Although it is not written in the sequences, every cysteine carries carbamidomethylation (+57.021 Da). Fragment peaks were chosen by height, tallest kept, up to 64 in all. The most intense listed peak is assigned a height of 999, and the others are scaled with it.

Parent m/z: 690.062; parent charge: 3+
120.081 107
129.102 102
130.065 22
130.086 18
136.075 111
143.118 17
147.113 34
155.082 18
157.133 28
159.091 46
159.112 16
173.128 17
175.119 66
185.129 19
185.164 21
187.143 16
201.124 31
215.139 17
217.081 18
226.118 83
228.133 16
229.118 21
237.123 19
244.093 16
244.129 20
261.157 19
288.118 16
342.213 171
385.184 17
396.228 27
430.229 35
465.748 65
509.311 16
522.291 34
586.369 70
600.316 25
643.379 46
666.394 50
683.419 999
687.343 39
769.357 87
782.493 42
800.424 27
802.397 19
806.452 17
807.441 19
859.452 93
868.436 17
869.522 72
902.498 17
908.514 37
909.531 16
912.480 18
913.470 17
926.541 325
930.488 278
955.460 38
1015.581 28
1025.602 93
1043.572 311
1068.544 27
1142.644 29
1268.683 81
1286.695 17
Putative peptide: KISTNVTDALVGSVPGLQLR, probability 99%
Bonds covered: 10 of 19
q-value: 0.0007
Measured neutral mass: 2067.164 Da
Labelled peaks: 175.119 y1; 586.369 y5; 683.419 y6; 342.213 y6++; 782.493 y7; 869.522 y8; 926.541 y9; 1025.602 y10; 643.379 b6; 859.452 b8; 430.229 b8++; 930.488 b9; 465.748 b9++; 1043.572 b10; 522.291 b10++; 1142.644 b11; 1286.695 b13; 666.394 y6-NH3; 912.480 b9-H2O; 913.470 b9-NH3; 1268.683 b13-H2O; 902.498 a9; 1015.581 a10; 155.082 int(PG); 157.133 int(AL-CO); 173.128 int(IS-CO); 185.129 int(AL); 201.124 int(IS); 217.081 int(TD); 226.118 int(VGS-H2O); 244.129 int(VGS); 288.118 int(TDA); 509.311 int(PGLQL)

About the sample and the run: Protease: trypsin. These are HCD spectra acquired on Q Exactive HF.